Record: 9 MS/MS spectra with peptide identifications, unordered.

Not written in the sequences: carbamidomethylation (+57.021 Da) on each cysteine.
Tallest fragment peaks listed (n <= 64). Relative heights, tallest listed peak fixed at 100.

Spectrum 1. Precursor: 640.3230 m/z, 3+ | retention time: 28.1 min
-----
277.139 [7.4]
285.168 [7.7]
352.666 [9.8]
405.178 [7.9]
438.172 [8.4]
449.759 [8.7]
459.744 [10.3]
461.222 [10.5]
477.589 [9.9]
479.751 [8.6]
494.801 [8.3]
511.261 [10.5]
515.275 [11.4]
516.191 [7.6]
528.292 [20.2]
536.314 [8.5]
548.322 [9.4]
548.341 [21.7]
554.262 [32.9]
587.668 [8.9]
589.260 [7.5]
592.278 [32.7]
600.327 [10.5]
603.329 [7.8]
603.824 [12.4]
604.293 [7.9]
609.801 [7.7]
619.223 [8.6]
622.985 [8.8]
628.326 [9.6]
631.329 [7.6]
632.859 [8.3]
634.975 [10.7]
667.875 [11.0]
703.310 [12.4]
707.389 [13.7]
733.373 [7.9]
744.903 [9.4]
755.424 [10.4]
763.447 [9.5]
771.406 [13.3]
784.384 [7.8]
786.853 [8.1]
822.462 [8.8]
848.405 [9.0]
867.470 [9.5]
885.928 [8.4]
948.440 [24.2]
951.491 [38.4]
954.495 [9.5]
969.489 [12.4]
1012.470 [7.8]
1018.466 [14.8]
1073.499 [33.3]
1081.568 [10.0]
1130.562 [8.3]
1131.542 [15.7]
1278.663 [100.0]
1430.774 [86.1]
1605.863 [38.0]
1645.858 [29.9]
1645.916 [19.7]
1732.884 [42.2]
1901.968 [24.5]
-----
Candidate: WSSQPQSFAHSKPLYR
Probability correct: 0.90
Other contenders: none
PTMs: none
Molecular formula: C88H127N25O24
Theoretical neutral mass: 1917.9486 Da
Error: -0.7 ppm
Stretches of unproven order: S3-Q4, P5-Q6, S7-F8, A9-H10, S11-K12, P13-R16
Fragment matches:
-----
277.139 [7.4] ?
285.168 [7.7] ?
352.666 [9.8] ?
405.178 [7.9] ?
438.172 [8.4] ?
449.759 [8.7] ?
459.744 [10.3] ?
461.222 [10.5] ?
477.589 [9.9] ?
479.751 [8.6] ?
494.801 [8.3] ?
511.261 [10.5] ?
515.275 [11.4] ?
516.191 [7.6] ?
528.292 [20.2] ?
536.314 [8.5] ?
548.322 [9.4] y4
548.341 [21.7] ?
554.262 [32.9] ?
587.668 [8.9] ?
589.260 [7.5] ?
592.278 [32.7] ?
600.327 [10.5] ?
603.329 [7.8] y10^2
603.824 [12.4] ?
604.293 [7.9] ?
609.801 [7.7] ?
619.223 [8.6] ?
622.985 [8.8] ?
628.326 [9.6] ?
631.329 [7.6] ?
632.859 [8.3] ?
634.975 [10.7] ?
667.875 [11.0] ?
703.310 [12.4] ?
707.389 [13.7] ?
733.373 [7.9] ?
744.903 [9.4] ?
755.424 [10.4] ?
763.447 [9.5] y6
771.406 [13.3] y13-17^2
784.384 [7.8] ?
786.853 [8.1] ?
822.462 [8.8] ?
848.405 [9.0] ?
867.470 [9.5] ?
885.928 [8.4] ?
948.440 [24.2] b8
951.491 [38.4] ?
954.495 [9.5] ?
969.489 [12.4] ?
1012.470 [7.8] ?
1018.466 [14.8] ?
1073.499 [33.3] ?
1081.568 [10.0] ?
1130.562 [8.3] ?
1131.542 [15.7] ?
1278.663 [100.0] ?
1430.774 [86.1] y12
1605.863 [38.0] ?
1645.858 [29.9] y14
1645.916 [19.7] ?
1732.884 [42.2] y15
1901.968 [24.5] ?
-----

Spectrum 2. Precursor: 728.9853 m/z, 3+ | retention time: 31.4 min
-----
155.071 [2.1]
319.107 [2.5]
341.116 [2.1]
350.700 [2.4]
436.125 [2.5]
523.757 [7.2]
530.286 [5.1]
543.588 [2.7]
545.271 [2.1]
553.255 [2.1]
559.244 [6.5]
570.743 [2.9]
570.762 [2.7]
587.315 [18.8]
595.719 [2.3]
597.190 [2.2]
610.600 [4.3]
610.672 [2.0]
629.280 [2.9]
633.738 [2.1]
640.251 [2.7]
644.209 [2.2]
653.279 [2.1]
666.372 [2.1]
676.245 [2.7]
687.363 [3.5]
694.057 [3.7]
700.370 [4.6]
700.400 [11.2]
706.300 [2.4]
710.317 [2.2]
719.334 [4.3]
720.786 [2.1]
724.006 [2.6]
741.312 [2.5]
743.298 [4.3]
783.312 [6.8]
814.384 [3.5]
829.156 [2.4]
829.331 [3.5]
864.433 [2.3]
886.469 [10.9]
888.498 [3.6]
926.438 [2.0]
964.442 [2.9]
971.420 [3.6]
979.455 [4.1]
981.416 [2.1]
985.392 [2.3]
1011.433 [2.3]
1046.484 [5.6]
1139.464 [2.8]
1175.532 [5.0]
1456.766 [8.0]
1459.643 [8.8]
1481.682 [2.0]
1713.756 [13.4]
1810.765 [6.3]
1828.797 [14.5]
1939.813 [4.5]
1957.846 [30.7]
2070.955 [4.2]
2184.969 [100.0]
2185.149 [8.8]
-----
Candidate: GGIEDSKCYECGELGHFAR
Probability correct: 0.99
Other contenders: none
PTMs: only the fixed ones
Molecular formula: C91H137N27O32S2
Theoretical neutral mass: 2183.9364 Da
Error: -1.1 ppm
Stretches of unproven order: K7-Y9, G12-E13, H16-F17, A18-R19
Fragment matches:
-----
155.071 [2.1] ?
319.107 [2.5] ?
341.116 [2.1] ?
350.700 [2.4] y6^2
436.125 [2.5] ?
523.757 [7.2] y9^2
530.286 [5.1] y4
543.588 [2.7] ?
545.271 [2.1] ?
553.255 [2.1] ?
559.244 [6.5] b6
570.743 [2.9] ?
570.762 [2.7] ?
587.315 [18.8] y5
595.719 [2.3] ?
597.190 [2.2] ?
610.600 [4.3] ?
610.672 [2.0] ?
629.280 [2.9] ?
633.738 [2.1] ?
640.251 [2.7] ?
644.209 [2.2] ?
653.279 [2.1] ?
666.372 [2.1] ?
676.245 [2.7] ?
687.363 [3.5] ?
694.057 [3.7] ?
700.370 [4.6] ?
700.400 [11.2] y6
706.300 [2.4] ?
710.317 [2.2] ?
719.334 [4.3] ?
720.786 [2.1] ?
724.006 [2.6] ?
741.312 [2.5] y12-17^2
743.298 [4.3] b13^2
783.312 [6.8] ?
814.384 [3.5] ?
829.156 [2.4] ?
829.331 [3.5] ?
864.433 [2.3] ?
886.469 [10.9] y8
888.498 [3.6] ?
926.438 [2.0] ?
964.442 [2.9] ?
971.420 [3.6] ?
979.455 [4.1] ?
981.416 [2.1] ?
985.392 [2.3] ?
1011.433 [2.3] ?
1046.484 [5.6] y9
1139.464 [2.8] b10
1175.532 [5.0] y10
1456.766 [8.0] ?
1459.643 [8.8] ?
1481.682 [2.0] ?
1713.756 [13.4] y14
1810.765 [6.3] y15-18
1828.797 [14.5] y15
1939.813 [4.5] b17
1957.846 [30.7] y16
2070.955 [4.2] y17
2184.969 [100.0] precursor
2185.149 [8.8] ?
-----

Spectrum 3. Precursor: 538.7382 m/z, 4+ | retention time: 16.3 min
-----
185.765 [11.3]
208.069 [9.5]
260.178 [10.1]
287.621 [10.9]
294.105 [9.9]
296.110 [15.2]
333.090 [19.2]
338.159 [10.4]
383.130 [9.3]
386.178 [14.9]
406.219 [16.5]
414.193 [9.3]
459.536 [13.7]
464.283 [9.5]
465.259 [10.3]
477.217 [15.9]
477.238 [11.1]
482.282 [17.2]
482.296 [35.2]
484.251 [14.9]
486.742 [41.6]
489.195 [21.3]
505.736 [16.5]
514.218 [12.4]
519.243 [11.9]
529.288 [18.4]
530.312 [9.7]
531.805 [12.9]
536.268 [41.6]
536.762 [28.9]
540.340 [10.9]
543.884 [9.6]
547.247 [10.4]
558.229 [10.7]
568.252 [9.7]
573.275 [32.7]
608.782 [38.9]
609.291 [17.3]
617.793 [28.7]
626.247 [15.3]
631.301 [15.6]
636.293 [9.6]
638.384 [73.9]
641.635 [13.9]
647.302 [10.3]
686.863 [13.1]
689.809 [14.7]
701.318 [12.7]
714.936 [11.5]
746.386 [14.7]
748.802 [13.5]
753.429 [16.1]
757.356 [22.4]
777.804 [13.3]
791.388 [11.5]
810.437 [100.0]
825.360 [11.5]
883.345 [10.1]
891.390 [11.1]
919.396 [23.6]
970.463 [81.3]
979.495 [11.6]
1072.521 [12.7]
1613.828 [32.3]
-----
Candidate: GATKGGNDGCYTCGDVGHVAR
Probability correct: 0.90
Other contenders: none
PTMs: only the fixed ones
Molecular formula: C85H134N30O32S2
Theoretical neutral mass: 2150.9222 Da
Error: +0.7 ppm
Stretches of unproven order: G1-D8, G9-C10, G14-D15, V16-G17, H18-R21
Fragment matches:
-----
185.765 [11.3] ?
208.069 [9.5] ?
260.178 [10.1] ?
287.621 [10.9] ?
294.105 [9.9] ?
296.110 [15.2] ?
333.090 [19.2] int(DGC)
338.159 [10.4] ?
383.130 [9.3] ?
386.178 [14.9] ?
406.219 [16.5] ?
414.193 [9.3] ?
459.536 [13.7] ?
464.283 [9.5] ?
465.259 [10.3] y4-17
477.217 [15.9] y9-17^2
477.238 [11.1] ?
482.282 [17.2] y4
482.296 [35.2] ?
484.251 [14.9] ?
486.742 [41.6] ?
489.195 [21.3] ?
505.736 [16.5] ?
514.218 [12.4] ?
519.243 [11.9] ?
529.288 [18.4] ?
530.312 [9.7] ?
531.805 [12.9] ?
536.268 [41.6] y10^2
536.762 [28.9] ?
540.340 [10.9] ?
543.884 [9.6] ?
547.247 [10.4] ?
558.229 [10.7] ?
568.252 [9.7] ?
573.275 [32.7] ?
608.782 [38.9] y11-18^2
609.291 [17.3] y11-17^2
617.793 [28.7] y11^2
626.247 [15.3] ?
631.301 [15.6] ?
636.293 [9.6] ?
638.384 [73.9] y6
641.635 [13.9] ?
647.302 [10.3] ?
686.863 [13.1] ?
689.809 [14.7] ?
701.318 [12.7] b8
714.936 [11.5] ?
746.386 [14.7] ?
748.802 [13.5] b15-18^2
753.429 [16.1] ?
757.356 [22.4] ?
777.804 [13.3] ?
791.388 [11.5] ?
810.437 [100.0] y8
825.360 [11.5] ?
883.345 [10.1] ?
891.390 [11.1] ?
919.396 [23.6] ?
970.463 [81.3] y9
979.495 [11.6] ?
1072.521 [12.7] ?
1613.828 [32.3] ?
-----

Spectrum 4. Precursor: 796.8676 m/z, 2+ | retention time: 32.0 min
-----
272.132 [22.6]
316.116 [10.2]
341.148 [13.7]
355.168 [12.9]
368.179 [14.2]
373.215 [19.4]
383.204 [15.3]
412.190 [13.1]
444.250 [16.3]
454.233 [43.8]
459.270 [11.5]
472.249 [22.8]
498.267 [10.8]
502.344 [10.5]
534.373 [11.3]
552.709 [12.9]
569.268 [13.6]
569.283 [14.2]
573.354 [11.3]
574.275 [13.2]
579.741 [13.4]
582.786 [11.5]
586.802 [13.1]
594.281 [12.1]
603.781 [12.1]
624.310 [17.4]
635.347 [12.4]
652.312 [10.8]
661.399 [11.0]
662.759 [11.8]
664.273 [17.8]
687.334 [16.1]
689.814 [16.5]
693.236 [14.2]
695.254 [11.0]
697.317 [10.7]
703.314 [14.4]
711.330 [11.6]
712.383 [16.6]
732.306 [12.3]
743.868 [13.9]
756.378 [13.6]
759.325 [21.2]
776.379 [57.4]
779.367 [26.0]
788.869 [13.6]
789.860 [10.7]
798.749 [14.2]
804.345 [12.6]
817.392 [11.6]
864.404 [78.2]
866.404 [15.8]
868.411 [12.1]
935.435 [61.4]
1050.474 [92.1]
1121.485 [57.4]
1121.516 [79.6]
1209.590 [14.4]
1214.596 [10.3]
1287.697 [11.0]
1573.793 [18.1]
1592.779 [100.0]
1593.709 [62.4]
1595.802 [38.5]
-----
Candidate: AAESIADASINEDMR
Probability correct: 0.90
Other contenders: none
PTMs: none
Molecular formula: C63H105N19O27S
Theoretical neutral mass: 1591.7148 Da
Error: +3.7 ppm
Stretches of unproven order: A1-E3, S4-I5, S9-I10, N11-R15
Fragment matches:
-----
272.132 [22.6] b3
316.116 [10.2] ?
341.148 [13.7] b4-18
355.168 [12.9] ?
368.179 [14.2] ?
373.215 [19.4] ?
383.204 [15.3] ?
412.190 [13.1] ?
444.250 [16.3] a5
454.233 [43.8] b5-18
459.270 [11.5] ?
472.249 [22.8] b5
498.267 [10.8] ?
502.344 [10.5] ?
534.373 [11.3] ?
552.709 [12.9] ?
569.268 [13.6] ?
569.283 [14.2] ?
573.354 [11.3] ?
574.275 [13.2] ?
579.741 [13.4] ?
582.786 [11.5] ?
586.802 [13.1] ?
594.281 [12.1] ?
603.781 [12.1] ?
624.310 [17.4] ?
635.347 [12.4] ?
652.312 [10.8] y12-18^2
661.399 [11.0] ?
662.759 [11.8] ?
664.273 [17.8] y5
687.334 [16.1] ?
689.814 [16.5] ?
693.236 [14.2] ?
695.254 [11.0] ?
697.317 [10.7] ?
703.314 [14.4] ?
711.330 [11.6] b8-18
712.383 [16.6] ?
732.306 [12.3] ?
743.868 [13.9] ?
756.378 [13.6] ?
759.325 [21.2] ?
776.379 [57.4] ?
779.367 [26.0] ?
788.869 [13.6] ?
789.860 [10.7] ?
798.749 [14.2] ?
804.345 [12.6] ?
817.392 [11.6] ?
864.404 [78.2] y7
866.404 [15.8] ?
868.411 [12.1] ?
935.435 [61.4] y8
1050.474 [92.1] y9
1121.485 [57.4] y10
1121.516 [79.6] ?
1209.590 [14.4] ?
1214.596 [10.3] ?
1287.697 [11.0] ?
1573.793 [18.1] ?
1592.779 [100.0] ?
1593.709 [62.4] ?
1595.802 [38.5] ?
-----

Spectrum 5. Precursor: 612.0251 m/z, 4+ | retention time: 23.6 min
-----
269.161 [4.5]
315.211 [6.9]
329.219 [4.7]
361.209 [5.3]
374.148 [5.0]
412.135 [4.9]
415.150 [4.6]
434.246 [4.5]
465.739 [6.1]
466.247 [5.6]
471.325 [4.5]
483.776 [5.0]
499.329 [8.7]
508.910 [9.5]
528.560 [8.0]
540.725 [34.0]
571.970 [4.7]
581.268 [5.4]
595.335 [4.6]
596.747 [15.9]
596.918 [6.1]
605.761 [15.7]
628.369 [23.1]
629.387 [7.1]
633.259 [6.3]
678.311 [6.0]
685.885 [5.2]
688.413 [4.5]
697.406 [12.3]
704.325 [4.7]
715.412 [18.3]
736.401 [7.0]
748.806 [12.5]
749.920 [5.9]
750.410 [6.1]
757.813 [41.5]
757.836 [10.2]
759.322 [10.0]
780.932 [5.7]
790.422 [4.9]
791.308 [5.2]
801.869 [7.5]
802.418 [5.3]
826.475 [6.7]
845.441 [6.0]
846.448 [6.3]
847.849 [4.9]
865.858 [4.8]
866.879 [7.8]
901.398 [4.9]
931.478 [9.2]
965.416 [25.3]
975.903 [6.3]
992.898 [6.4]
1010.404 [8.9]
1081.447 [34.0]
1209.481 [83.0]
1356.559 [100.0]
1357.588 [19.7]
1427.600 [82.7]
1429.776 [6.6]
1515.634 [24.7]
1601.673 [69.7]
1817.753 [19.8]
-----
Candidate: SKVLAESESSAFEDQCGRCER
Probability correct: 0.99
Other contenders: none
PTMs: only the fixed ones
Molecular formula: C97H157N31O39S2
Theoretical neutral mass: 2444.0696 Da
Error: +0.7 ppm
Stretches of unproven order: S1-V3, L4-A5, Q15-R21
Fragment matches:
-----
269.161 [4.5] ?
315.211 [6.9] b3
329.219 [4.7] ?
361.209 [5.3] ?
374.148 [5.0] ?
412.135 [4.9] ?
415.150 [4.6] ?
434.246 [4.5] ?
465.739 [6.1] ?
466.247 [5.6] b9^2
471.325 [4.5] ?
483.776 [5.0] ?
499.329 [8.7] b5
508.910 [9.5] ?
528.560 [8.0] ?
540.725 [34.0] y8^2
571.970 [4.7] ?
581.268 [5.4] ?
595.335 [4.6] ?
596.747 [15.9] y9-17^2
596.918 [6.1] ?
605.761 [15.7] ?
628.369 [23.1] b6
629.387 [7.1] ?
633.259 [6.3] ?
678.311 [6.0] ?
685.885 [5.2] ?
688.413 [4.5] ?
697.406 [12.3] b7-18
704.325 [4.7] ?
715.412 [18.3] b7
736.401 [7.0] ?
748.806 [12.5] y12-18^2
749.920 [5.9] ?
750.410 [6.1] ?
757.813 [41.5] y12^2
757.836 [10.2] ?
759.322 [10.0] ?
780.932 [5.7] ?
790.422 [4.9] ?
791.308 [5.2] ?
801.869 [7.5] ?
802.418 [5.3] ?
826.475 [6.7] ?
845.441 [6.0] ?
846.448 [6.3] ?
847.849 [4.9] ?
865.858 [4.8] y14^2
866.879 [7.8] ?
901.398 [4.9] ?
931.478 [9.2] b9
965.416 [25.3] y7
975.903 [6.3] ?
992.898 [6.4] ?
1010.404 [8.9] ?
1081.447 [34.0] ?
1209.481 [83.0] y9
1356.559 [100.0] y10
1357.588 [19.7] ?
1427.600 [82.7] y11
1429.776 [6.6] ?
1515.634 [24.7] ?
1601.673 [69.7] y13
1817.753 [19.8] y15
-----

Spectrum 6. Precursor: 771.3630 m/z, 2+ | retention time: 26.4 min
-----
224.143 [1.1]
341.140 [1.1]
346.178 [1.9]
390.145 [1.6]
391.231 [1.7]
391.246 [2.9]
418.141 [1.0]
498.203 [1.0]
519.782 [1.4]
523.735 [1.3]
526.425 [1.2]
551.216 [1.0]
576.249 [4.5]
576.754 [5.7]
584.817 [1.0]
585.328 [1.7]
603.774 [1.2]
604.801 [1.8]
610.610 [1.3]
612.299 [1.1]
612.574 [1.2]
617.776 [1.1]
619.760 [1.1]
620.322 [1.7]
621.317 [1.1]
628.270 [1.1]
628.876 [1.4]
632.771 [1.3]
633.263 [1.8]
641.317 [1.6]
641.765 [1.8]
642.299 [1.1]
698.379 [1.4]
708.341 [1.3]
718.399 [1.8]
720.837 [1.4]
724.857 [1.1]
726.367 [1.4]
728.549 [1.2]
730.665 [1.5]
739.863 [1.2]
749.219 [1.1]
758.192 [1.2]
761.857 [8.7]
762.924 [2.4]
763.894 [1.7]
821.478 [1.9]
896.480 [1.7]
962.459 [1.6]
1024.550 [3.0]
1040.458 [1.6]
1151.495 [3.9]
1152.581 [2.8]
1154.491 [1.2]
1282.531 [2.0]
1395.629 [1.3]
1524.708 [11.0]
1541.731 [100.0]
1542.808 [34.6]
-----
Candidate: TCQEQKFNDMLK
Probability correct: 0.90
Other contenders: none
PTMs: only the fixed ones
Molecular formula: C64H104N18O22S2
Theoretical neutral mass: 1540.7014 Da
Error: +6.5 ppm
Stretches of unproven order: C2-Q3, E4-F7, N8-D9
Fragment matches:
-----
224.143 [1.1] ?
341.140 [1.1] ?
346.178 [1.9] ?
390.145 [1.6] b3
391.231 [1.7] y3
391.246 [2.9] ?
418.141 [1.0] ?
498.203 [1.0] ?
519.782 [1.4] ?
523.735 [1.3] ?
526.425 [1.2] ?
551.216 [1.0] ?
576.249 [4.5] b9^2
576.754 [5.7] b9^2 13C
584.817 [1.0] ?
585.328 [1.7] ?
603.774 [1.2] ?
604.801 [1.8] ?
610.610 [1.3] ?
612.299 [1.1] ?
612.574 [1.2] ?
617.776 [1.1] ?
619.760 [1.1] ?
620.322 [1.7] y5
621.317 [1.1] ?
628.270 [1.1] ?
628.876 [1.4] ?
632.771 [1.3] b10-18^2
633.263 [1.8] b10-17^2
641.317 [1.6] ?
641.765 [1.8] b10^2
642.299 [1.1] ?
698.379 [1.4] ?
708.341 [1.3] ?
718.399 [1.8] ?
720.837 [1.4] y11^2
724.857 [1.1] ?
726.367 [1.4] ?
728.549 [1.2] ?
730.665 [1.5] ?
739.863 [1.2] ?
749.219 [1.1] ?
758.192 [1.2] ?
761.857 [8.7] ?
762.924 [2.4] ?
763.894 [1.7] ?
821.478 [1.9] ?
896.480 [1.7] ?
962.459 [1.6] ?
1024.550 [3.0] ?
1040.458 [1.6] ?
1151.495 [3.9] b9
1152.581 [2.8] y9
1154.491 [1.2] ?
1282.531 [2.0] b10
1395.629 [1.3] b11
1524.708 [11.0] ?
1541.731 [100.0] ?
1542.808 [34.6] ?
-----

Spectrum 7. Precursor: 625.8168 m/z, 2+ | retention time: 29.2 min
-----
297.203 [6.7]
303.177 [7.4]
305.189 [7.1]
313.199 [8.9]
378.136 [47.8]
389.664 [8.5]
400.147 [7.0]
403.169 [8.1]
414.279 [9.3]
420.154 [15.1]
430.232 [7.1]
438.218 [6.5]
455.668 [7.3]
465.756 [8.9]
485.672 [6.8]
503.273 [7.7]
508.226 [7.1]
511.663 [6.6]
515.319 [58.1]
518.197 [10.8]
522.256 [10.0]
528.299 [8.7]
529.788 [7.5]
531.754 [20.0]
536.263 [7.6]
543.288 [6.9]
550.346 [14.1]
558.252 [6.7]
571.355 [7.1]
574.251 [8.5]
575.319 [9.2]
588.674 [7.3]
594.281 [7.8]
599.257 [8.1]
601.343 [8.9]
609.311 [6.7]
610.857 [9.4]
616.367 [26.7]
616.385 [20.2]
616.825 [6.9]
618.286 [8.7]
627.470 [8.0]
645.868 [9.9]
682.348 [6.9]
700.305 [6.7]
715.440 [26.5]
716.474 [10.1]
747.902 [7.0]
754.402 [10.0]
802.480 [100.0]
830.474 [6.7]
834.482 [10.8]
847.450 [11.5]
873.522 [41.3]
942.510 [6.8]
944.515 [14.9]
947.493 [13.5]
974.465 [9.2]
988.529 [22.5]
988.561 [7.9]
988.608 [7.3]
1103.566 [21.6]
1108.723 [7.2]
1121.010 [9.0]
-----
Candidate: FDDASVTPIGTK
Probability correct: 0.99
Other contenders: none
PTMs: none
Molecular formula: C55H87N13O20
Theoretical neutral mass: 1249.6190 Da
Error: +0.0 ppm
Stretches of unproven order: P8-I9, G10-K12
Fragment matches:
-----
297.203 [6.7] ?
303.177 [7.4] ?
305.189 [7.1] y3
313.199 [8.9] ?
378.136 [47.8] b3
389.664 [8.5] ?
400.147 [7.0] ?
403.169 [8.1] ?
414.279 [9.3] ?
420.154 [15.1] ?
430.232 [7.1] ?
438.218 [6.5] ?
455.668 [7.3] ?
465.756 [8.9] ?
485.672 [6.8] ?
503.273 [7.7] ?
508.226 [7.1] ?
511.663 [6.6] ?
515.319 [58.1] y5
518.197 [10.8] b5-18
522.256 [10.0] ?
528.299 [8.7] ?
529.788 [7.5] ?
531.754 [20.0] ?
536.263 [7.6] ?
543.288 [6.9] y11-18^2
550.346 [14.1] ?
558.252 [6.7] ?
571.355 [7.1] ?
574.251 [8.5] ?
575.319 [9.2] ?
588.674 [7.3] ?
594.281 [7.8] ?
599.257 [8.1] ?
601.343 [8.9] ?
609.311 [6.7] ?
610.857 [9.4] ?
616.367 [26.7] y6
616.385 [20.2] ?
616.825 [6.9] precursor-18^2
618.286 [8.7] ?
627.470 [8.0] ?
645.868 [9.9] ?
682.348 [6.9] ?
700.305 [6.7] ?
715.440 [26.5] y7
716.474 [10.1] ?
747.902 [7.0] ?
754.402 [10.0] ?
802.480 [100.0] y8
830.474 [6.7] ?
834.482 [10.8] ?
847.450 [11.5] ?
873.522 [41.3] y9
942.510 [6.8] ?
944.515 [14.9] ?
947.493 [13.5] ?
974.465 [9.2] ?
988.529 [22.5] y10
988.561 [7.9] ?
988.608 [7.3] ?
1103.566 [21.6] y11
1108.723 [7.2] ?
1121.010 [9.0] ?
-----

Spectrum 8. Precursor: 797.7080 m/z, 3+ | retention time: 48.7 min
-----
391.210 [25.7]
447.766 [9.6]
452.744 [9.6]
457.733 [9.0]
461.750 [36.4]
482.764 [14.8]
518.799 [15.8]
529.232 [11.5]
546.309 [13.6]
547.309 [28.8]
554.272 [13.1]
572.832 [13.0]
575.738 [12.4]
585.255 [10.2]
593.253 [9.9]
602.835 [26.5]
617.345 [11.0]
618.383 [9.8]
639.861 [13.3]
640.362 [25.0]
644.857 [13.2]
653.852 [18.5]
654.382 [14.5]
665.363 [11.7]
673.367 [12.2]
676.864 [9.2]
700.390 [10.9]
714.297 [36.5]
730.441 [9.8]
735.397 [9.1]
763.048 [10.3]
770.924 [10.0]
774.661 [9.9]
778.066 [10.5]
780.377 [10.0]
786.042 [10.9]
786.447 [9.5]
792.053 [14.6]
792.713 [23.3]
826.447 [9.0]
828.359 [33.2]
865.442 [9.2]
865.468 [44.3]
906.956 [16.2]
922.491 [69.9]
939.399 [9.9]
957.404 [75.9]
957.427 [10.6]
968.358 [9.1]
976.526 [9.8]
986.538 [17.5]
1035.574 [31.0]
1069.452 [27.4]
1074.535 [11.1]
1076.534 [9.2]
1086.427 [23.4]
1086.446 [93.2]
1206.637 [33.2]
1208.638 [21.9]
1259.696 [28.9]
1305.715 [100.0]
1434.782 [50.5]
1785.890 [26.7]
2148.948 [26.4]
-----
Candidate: LRFEATFGLGNVEENCYM[Oxidation]PK
Probability correct: 0.90
Other contenders: none
PTMs: oxidation on M18
Molecular formula: C105H159N27O33S2
Theoretical neutral mass: 2390.1035 Da
Error: -0.6 ppm
Stretches of unproven order: L1-E4, T6-F7, G10-N11, E14-N15, M18-K20
Fragment matches:
-----
391.210 [25.7] y3
447.766 [9.6] ?
452.744 [9.6] b8-18^2
457.733 [9.0] ?
461.750 [36.4] b8^2
482.764 [14.8] ?
518.799 [15.8] ?
529.232 [11.5] ?
546.309 [13.6] b4
547.309 [28.8] ?
554.272 [13.1] y4
572.832 [13.0] ?
575.738 [12.4] ?
585.255 [10.2] ?
593.253 [9.9] y9^2
602.835 [26.5] ?
617.345 [11.0] b5
618.383 [9.8] ?
639.861 [13.3] ?
640.362 [25.0] ?
644.857 [13.2] b12-17^2
653.852 [18.5] ?
654.382 [14.5] ?
665.363 [11.7] ?
673.367 [12.2] ?
676.864 [9.2] ?
700.390 [10.9] b6-18
714.297 [36.5] y5
730.441 [9.8] ?
735.397 [9.1] ?
763.048 [10.3] ?
770.924 [10.0] ?
774.661 [9.9] ?
778.066 [10.5] ?
780.377 [10.0] ?
786.042 [10.9] ?
786.447 [9.5] ?
792.053 [14.6] precursor-17^3
792.713 [23.3] ?
826.447 [9.0] ?
828.359 [33.2] y14-18^2
865.442 [9.2] ?
865.468 [44.3] b7
906.956 [16.2] ?
922.491 [69.9] b8
939.399 [9.9] ?
957.404 [75.9] y7
957.427 [10.6] ?
968.358 [9.1] ?
976.526 [9.8] ?
986.538 [17.5] ?
1035.574 [31.0] b9
1069.452 [27.4] ?
1074.535 [11.1] ?
1076.534 [9.2] ?
1086.427 [23.4] y8
1086.446 [93.2] ?
1206.637 [33.2] b11
1208.638 [21.9] ?
1259.696 [28.9] ?
1305.715 [100.0] b12
1434.782 [50.5] ?
1785.890 [26.7] ?
2148.948 [26.4] ?
-----

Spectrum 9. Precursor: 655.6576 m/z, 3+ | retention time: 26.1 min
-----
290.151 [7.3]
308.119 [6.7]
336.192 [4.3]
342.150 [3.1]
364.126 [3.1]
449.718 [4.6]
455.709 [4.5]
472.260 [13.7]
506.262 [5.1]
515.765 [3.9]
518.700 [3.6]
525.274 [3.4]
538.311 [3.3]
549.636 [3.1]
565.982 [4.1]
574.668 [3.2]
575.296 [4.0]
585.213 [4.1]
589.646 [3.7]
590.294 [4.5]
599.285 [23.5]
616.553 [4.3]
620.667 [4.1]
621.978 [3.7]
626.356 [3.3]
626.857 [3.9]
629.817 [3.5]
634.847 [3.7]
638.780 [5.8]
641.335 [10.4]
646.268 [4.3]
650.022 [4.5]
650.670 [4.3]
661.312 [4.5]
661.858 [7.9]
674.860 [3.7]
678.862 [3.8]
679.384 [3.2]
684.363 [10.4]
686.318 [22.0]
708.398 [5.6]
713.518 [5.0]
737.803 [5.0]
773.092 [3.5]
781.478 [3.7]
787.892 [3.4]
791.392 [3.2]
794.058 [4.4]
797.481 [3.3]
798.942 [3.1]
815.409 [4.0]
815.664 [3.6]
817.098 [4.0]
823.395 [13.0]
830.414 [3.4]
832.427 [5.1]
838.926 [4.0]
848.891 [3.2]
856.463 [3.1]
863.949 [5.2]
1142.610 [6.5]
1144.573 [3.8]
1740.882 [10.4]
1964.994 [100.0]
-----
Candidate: SHQDHPLTLLHSPPDDR
Probability correct: 0.90
Other contenders: none
PTMs: none
Molecular formula: C84H129N27O28
Theoretical neutral mass: 1963.9500 Da
Error: +0.5 ppm
Stretches of unproven order: S1-H2, Q3-T8, P13-D15, D16-R17
Fragment matches:
-----
290.151 [7.3] y2
308.119 [6.7] ?
336.192 [4.3] ?
342.150 [3.1] ?
364.126 [3.1] ?
449.718 [4.6] b8-18^2
455.709 [4.5] ?
472.260 [13.7] ?
506.262 [5.1] b9-18^2
515.765 [3.9] ?
518.700 [3.6] ?
525.274 [3.4] y9^2
538.311 [3.3] ?
549.636 [3.1] ?
565.982 [4.1] ?
574.668 [3.2] ?
575.296 [4.0] ?
585.213 [4.1] ?
589.646 [3.7] ?
590.294 [4.5] ?
599.285 [23.5] y5
616.553 [4.3] ?
620.667 [4.1] ?
621.978 [3.7] ?
626.356 [3.3] ?
626.857 [3.9] ?
629.817 [3.5] ?
634.847 [3.7] ?
638.780 [5.8] ?
641.335 [10.4] ?
646.268 [4.3] ?
650.022 [4.5] ?
650.670 [4.3] ?
661.312 [4.5] ?
661.858 [7.9] ?
674.860 [3.7] ?
678.862 [3.8] ?
679.384 [3.2] ?
684.363 [10.4] ?
686.318 [22.0] y6
708.398 [5.6] ?
713.518 [5.0] ?
737.803 [5.0] ?
773.092 [3.5] ?
781.478 [3.7] ?
787.892 [3.4] ?
791.392 [3.2] ?
794.058 [4.4] ?
797.481 [3.3] ?
798.942 [3.1] ?
815.409 [4.0] ?
815.664 [3.6] ?
817.098 [4.0] ?
823.395 [13.0] ?
830.414 [3.4] ?
832.427 [5.1] ?
838.926 [4.0] ?
848.891 [3.2] ?
856.463 [3.1] ?
863.949 [5.2] ?
1142.610 [6.5] b10
1144.573 [3.8] ?
1740.882 [10.4] y15
1964.994 [100.0] ?
-----

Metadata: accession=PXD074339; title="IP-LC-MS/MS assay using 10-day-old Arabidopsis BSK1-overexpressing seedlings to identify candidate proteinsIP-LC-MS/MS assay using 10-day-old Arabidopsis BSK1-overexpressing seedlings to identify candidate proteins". Source species: Arabidopsis thaliana. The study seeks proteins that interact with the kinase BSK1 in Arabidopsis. Sample details: material: seedlings; time: 10 days; extract: anti-GFP immunoprecipitation. Proteolysis: trypsin. Tandem mass spectra were obtained on timsTOF Pro by means of CID fragmentation.